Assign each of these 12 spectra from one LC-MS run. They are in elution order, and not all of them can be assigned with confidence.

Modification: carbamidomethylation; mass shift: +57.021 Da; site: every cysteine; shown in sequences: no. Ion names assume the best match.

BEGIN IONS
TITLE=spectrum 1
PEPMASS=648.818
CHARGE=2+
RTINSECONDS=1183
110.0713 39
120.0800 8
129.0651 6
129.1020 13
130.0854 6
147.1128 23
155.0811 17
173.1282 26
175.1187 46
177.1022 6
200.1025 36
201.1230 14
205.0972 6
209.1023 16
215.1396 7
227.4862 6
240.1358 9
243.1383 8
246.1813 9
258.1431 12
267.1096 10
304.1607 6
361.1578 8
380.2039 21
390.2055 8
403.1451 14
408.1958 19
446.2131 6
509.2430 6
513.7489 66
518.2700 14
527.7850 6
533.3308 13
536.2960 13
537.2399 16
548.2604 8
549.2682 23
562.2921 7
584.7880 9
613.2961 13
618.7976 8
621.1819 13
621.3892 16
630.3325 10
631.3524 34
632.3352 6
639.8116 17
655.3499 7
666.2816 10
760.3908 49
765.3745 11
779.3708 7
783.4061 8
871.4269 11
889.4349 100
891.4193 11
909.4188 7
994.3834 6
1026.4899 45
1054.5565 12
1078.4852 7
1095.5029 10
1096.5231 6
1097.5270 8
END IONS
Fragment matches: y7 889.43, y8^2 513.75, y6 760.39, y1 175.12, y8 1026.49, Imm-H 110.07, b3 200.10, y5 631.35, y9^2 549.27, a5 380.20, b5 408.20, parent-18^2 639.81, b6 537.24, internal AH 209.10, y4 518.27, y11^2 613.30, y7-18 871.43, internal HE 267.11, b7 666.28, y10^2 584.79, y9 1097.53, y3 390.21, b8 779.37, b10-18^2 509.24, b2 129.07
Matches:
* AGAAHEELQQSR (99%)
Calculated mass: 1295.6218 Da
Taxon: Bos taurus

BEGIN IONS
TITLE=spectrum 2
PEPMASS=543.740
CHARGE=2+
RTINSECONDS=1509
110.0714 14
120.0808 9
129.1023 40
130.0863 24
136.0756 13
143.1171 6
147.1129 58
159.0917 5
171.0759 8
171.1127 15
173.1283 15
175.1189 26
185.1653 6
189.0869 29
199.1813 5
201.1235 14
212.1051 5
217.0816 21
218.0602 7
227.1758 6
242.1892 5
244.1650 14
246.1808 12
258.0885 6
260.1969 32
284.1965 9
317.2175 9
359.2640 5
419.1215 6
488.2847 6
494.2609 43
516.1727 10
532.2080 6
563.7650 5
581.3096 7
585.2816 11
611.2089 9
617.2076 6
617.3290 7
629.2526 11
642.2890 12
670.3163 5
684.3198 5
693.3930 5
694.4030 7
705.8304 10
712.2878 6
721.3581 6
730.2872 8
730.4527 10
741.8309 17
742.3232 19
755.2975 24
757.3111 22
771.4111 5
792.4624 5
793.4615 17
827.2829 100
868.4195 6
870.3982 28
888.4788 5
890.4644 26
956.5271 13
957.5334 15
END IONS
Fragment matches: b7 827.28, y1 147.11, y1-18 129.10, y2 260.20, a2 189.09, y7 870.40, y1-17 130.09, y6 757.31, b2 217.08, y5 642.29
Matches:
* SEIDMNDIK + a sodium ion in place of a proton (+21.982 Da) (site open) (90%)

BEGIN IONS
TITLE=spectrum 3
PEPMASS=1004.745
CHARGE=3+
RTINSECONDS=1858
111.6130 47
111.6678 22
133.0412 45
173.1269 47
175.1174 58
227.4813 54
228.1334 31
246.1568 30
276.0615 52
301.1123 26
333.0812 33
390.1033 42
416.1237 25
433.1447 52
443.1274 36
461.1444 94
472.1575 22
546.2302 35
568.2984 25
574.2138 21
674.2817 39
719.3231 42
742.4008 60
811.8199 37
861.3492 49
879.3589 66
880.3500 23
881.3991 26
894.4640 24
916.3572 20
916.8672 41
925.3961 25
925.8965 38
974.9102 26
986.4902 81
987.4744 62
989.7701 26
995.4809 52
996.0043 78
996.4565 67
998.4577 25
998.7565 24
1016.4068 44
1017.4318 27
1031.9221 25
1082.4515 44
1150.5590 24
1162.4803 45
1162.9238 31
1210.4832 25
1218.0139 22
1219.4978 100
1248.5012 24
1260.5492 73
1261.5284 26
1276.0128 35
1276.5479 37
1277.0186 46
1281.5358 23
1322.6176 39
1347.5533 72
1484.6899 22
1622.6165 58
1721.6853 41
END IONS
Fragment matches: y20^2 1219.50, b5 461.14, y10 1260.55, y11 1347.55, y7 879.36, y1 175.12, y13 1622.62, a5 433.14, b2 276.06, y14^2 861.35, b11 1162.48, a1 133.04, y18^2 1082.45, y8 1016.41, b4 390.10, y6 719.32, y14 1721.69, y15-17^2 916.87, y11^2 674.28, y15^2 isotope 925.90, y13^2 811.82, b5-18 443.13, y21^2 1276.01, a6 546.23, b3 333.08, internal IN 228.13, y2 246.16, y16^2 974.91, internal DGGA 301.11, y15^2 925.40, y17^2 1031.92, y20-18^2 1210.48, b6 574.21, y15-18^2 916.36
Matches:
* CDGGAINCTNVQVCDSPFHCSQEEAR selected as M+1 (99%)
Calculated mass: 3010.2062 Da
Taxon: Bos taurus

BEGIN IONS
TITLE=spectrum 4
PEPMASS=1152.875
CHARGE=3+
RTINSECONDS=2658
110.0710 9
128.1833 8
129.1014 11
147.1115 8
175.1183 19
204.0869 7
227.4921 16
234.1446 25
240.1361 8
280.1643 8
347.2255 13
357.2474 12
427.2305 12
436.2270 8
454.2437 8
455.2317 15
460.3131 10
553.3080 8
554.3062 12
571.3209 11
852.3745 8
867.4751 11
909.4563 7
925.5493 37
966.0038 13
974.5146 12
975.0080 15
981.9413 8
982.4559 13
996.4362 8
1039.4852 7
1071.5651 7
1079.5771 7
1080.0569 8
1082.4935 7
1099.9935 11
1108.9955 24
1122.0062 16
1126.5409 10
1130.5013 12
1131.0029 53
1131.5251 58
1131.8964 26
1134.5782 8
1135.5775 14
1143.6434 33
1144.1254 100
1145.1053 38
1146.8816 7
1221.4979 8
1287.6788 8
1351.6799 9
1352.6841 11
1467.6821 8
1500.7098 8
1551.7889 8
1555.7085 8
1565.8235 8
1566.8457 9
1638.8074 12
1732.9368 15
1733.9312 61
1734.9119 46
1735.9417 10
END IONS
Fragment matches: y2 234.14, y3 347.23, y15 isotope 1352.68, y1-18 129.10, y4 460.31, y15 1351.68, Imm-H 110.07, b17^2 996.44, b10 1221.50, y30-17^2 1555.71, y1 147.11, y17 1551.79, b2-18 240.14, parent-17^3 1146.88, y11 1079.58
Matches:
* KEAESCDCLQGFQLTHSLGGGTGSGM[Oxidation]GTLLISK selected as M+1 (85%)
Calculated mass: 3454.6167 Da

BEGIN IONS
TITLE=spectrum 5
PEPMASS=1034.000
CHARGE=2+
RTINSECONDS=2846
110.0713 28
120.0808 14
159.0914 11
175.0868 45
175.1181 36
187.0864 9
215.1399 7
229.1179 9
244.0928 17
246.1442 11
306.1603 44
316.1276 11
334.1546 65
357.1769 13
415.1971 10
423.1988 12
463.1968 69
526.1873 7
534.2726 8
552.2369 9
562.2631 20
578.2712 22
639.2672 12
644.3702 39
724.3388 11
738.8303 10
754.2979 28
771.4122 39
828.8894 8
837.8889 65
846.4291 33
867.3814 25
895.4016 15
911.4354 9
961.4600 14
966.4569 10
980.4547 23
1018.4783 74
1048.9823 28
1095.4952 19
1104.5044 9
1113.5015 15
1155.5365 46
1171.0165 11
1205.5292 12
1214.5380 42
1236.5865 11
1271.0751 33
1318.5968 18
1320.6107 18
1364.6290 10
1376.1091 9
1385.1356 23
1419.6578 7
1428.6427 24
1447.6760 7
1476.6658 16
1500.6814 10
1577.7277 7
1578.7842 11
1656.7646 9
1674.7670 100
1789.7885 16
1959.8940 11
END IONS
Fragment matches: Imm-H 110.07, y3-18 357.18, b11 1236.59, b14 1578.78, y2 246.14, b13-18^2 724.34, b12 1364.63, b16^2 911.44, y2-17 229.12, b13-18 1447.68
Matches:
* EENVGLHQTLDQTLNELN (45%)

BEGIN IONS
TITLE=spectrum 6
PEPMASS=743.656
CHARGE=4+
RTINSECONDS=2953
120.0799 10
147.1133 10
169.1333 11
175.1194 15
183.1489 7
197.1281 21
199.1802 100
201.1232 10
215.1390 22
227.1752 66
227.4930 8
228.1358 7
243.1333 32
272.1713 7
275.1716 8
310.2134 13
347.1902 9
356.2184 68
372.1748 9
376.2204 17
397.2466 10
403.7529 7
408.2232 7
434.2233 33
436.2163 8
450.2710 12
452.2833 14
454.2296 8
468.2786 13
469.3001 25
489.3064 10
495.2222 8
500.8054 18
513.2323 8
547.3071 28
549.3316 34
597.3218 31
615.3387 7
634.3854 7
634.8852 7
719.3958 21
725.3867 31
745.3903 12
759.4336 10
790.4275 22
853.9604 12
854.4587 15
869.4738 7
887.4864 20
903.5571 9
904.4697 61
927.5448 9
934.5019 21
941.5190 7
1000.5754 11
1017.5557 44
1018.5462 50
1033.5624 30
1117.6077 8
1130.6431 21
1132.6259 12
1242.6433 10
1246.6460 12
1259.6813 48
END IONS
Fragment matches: y10^2 549.33, b11 934.50, y9^2 500.81, y1 175.12, y8^2 452.28, y8 903.56, y7^2 403.75, y2 272.17, b3 228.14, y12^2 isotope 634.89, y12^2 634.39, y17^2 869.47
Matches:
* GGLGVGEPGPLGGGGAGGPQMGLPPPPPALRPR selected as M+1 (90%)
Calculated mass: 2969.5658 Da
Taxon: Bos taurus

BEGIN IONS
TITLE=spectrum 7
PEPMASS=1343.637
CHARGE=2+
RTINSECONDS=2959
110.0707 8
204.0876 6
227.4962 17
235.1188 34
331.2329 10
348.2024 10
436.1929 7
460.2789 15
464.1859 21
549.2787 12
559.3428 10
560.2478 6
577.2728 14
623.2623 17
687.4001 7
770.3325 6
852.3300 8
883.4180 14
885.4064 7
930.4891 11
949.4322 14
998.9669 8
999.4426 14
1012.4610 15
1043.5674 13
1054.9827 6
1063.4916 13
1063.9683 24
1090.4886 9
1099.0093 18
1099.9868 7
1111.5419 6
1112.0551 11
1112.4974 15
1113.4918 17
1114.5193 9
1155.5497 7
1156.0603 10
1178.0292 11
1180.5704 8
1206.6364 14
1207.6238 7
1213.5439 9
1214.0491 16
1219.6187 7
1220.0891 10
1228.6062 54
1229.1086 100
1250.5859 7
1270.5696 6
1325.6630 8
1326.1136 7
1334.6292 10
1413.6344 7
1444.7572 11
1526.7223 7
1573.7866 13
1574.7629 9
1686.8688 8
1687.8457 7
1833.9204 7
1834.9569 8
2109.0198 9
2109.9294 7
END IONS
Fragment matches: y20^2 isotope 1229.11, y20^2 1228.61, internal PH 235.12, b17^2 1063.97, b4 464.19, b18^2 1113.49, internal PHLCD 623.26, b20^2 isotope 1214.05, y4 460.28, b9 1112.50, y10 1206.64, b5 577.27, y9 1043.57, y13 1573.79, a5 549.28, y12 1444.76, b19^2 1178.03, y8 930.49, y5 559.34, parent-17^2 1334.63, y3 331.23, internal PHL 348.20, y20-17^2 1220.09, y17 2109.02, b20^2 1213.54, Imm-H 110.07, y14 1686.87, y11-18 1325.66, b7 852.33, a4 436.19, y15 1833.92, y6 687.40, b17-17 2109.93, y18^2 1111.54, b5-17 560.25, y17^2 1054.98, internal PHLCDF 770.33
Matches:
* NDPHLCDFIETHYLNEQVEAIK selected as M+1 (99%)
Calculated mass: 2684.2541 Da

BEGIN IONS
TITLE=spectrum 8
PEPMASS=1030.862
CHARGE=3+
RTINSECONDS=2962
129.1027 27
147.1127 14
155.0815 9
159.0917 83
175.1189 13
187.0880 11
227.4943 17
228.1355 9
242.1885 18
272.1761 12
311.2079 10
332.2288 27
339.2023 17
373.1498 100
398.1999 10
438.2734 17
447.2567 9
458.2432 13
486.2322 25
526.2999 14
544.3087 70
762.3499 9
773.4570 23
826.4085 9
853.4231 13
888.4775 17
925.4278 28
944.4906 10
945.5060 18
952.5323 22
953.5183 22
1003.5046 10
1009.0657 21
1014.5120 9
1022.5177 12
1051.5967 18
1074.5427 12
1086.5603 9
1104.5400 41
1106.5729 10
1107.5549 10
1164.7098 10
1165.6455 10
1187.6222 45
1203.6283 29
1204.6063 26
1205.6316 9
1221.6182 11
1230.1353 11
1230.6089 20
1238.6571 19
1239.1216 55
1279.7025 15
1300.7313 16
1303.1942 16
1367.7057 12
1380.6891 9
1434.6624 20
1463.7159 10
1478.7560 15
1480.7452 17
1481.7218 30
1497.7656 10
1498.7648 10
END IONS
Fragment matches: b3 373.15, Imm-W 159.09, y5 544.31, y10 1104.54, y11 1203.63, y1-18 129.10, y3 332.23, b4 486.23, y7 773.46, b9 952.53, internal IK 242.19, b10 1051.60, internal PGAIV 438.27, y8 888.48, internal PGAI 339.20, b12 1279.70, b14-18 1478.76, b10^2 526.30, y1 147.11, a4 458.24, y13-17 1463.72, internal KPN[Deamidated]G 398.20, y9 1003.50, y4 447.26, internal PG 155.08, internal IN 228.14
Matches:
* GEWIKPGAIVIDCGINYVTDDTKPN[Deamidated]GKK selected as M+1 (80%)

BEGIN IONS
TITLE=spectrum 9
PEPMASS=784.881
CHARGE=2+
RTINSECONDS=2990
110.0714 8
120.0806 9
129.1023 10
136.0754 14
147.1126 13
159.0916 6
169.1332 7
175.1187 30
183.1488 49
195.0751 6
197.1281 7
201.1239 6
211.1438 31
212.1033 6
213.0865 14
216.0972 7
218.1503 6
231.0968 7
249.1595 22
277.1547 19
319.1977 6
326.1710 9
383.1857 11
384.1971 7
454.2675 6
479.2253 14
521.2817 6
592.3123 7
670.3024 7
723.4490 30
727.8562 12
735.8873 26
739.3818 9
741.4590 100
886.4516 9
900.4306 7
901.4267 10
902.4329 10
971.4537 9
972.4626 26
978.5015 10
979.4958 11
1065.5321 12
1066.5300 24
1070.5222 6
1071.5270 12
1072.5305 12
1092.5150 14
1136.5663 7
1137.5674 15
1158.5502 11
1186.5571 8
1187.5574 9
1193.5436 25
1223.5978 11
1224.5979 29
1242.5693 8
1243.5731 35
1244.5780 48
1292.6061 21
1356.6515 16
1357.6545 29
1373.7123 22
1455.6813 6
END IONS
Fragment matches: y10 1193.54, a2 249.16, y11 1292.61, b2 277.15, Imm-Y 136.08, y1 147.11, y1-18 129.10, y12 1455.68, Imm-W 159.09
Matches:
* LYVTTSLYSAWDK with a sodium ion in place of a proton (+21.982 Da) (unlocalised) (40%)

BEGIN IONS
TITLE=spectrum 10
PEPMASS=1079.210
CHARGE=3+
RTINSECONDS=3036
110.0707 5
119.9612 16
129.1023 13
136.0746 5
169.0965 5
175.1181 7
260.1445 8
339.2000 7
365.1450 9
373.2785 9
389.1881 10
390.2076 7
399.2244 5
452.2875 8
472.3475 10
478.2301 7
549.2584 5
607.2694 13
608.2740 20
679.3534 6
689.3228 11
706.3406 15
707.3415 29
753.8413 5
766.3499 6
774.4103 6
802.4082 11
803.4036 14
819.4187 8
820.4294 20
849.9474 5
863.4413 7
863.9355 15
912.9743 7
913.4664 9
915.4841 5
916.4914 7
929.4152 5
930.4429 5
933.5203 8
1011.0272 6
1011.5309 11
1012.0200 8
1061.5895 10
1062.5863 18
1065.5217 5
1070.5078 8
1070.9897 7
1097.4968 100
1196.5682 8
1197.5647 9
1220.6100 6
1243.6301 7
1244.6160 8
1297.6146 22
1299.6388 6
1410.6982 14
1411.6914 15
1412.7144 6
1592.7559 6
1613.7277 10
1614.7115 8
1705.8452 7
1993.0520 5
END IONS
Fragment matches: y9 1097.50, y11 1297.61, b16^2 isotope 863.94, y12 isotope 1411.69, y12 1410.70, b19-17^2 1011.53, b3 389.19, y10 isotope 1197.56, b15-17^2 819.42, y10 1196.57, b2 260.14, y3 390.21, y1 175.12, b11 1243.63, b16^2 863.44, b17^2 912.97, y6 766.35, b19-18^2 1011.03, Imm-H 110.07, Imm-Y 136.07, y9^2 549.26, y7 929.42
Matches:
* MKEIAEAYLGHPVTNAVITVPAYFNDSQR selected as M+1 (45%)
* MKEIAEAYLGHPVTN[Deamidated]AVITVPAYFNDSQR (35%)

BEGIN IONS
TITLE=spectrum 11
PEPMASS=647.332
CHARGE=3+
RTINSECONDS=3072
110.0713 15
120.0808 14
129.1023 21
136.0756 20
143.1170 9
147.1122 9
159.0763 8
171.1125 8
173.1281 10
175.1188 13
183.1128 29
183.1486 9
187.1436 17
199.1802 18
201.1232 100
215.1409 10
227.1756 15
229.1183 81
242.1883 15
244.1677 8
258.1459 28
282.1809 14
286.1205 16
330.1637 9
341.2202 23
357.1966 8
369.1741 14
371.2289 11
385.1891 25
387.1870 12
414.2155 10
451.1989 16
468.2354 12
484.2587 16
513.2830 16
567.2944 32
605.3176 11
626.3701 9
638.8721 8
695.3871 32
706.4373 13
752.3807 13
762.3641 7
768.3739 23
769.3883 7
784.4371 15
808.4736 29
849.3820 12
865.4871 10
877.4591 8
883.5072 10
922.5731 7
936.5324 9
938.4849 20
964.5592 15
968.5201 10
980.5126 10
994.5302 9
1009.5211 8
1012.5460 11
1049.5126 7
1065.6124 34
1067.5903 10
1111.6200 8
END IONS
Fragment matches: y6 768.37, y1-18 129.10, y8 938.48, Imm-Y 136.08, a2 187.14, y5 605.32, b2 215.14, y1 147.11, y9 1009.52
Matches:
* TLLQGSGCLAGIYLEESK selected as M+1 (90%)
Calculated mass: 1937.9768 Da
Taxon: Bos taurus

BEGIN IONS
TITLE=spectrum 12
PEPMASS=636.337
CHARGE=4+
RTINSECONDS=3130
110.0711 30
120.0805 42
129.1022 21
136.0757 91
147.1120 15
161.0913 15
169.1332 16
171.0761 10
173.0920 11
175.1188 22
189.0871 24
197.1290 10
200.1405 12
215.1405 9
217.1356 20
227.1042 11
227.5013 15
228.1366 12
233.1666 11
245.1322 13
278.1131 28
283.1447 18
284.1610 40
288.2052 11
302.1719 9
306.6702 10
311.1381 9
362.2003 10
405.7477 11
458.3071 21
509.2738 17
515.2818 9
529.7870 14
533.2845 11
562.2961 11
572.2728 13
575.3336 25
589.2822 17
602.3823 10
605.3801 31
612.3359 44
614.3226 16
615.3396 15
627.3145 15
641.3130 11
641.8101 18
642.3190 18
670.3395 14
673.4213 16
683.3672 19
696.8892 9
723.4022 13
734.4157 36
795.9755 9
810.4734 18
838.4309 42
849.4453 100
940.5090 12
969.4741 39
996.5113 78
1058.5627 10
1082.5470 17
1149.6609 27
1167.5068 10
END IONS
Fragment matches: Imm-H 110.07, y11 1149.66, y11^2 575.33, y1-18 129.10, b6 642.32, y8 810.47, y7 673.42, y1 147.11, a2 200.14, b2 228.14, y8^2 405.75, y6 602.38
Matches:
* INEDIGHGDLSELPELHALTAGLK (90%)
Calculated mass: 2541.3075 Da

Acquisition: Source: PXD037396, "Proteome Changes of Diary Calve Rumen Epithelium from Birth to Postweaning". Species: Bos taurus. Sample details: strain: Holstein; material: rumen epithelium. The proteins were cleaved with trypsin. Acquired on Q Exactive HF with HCD.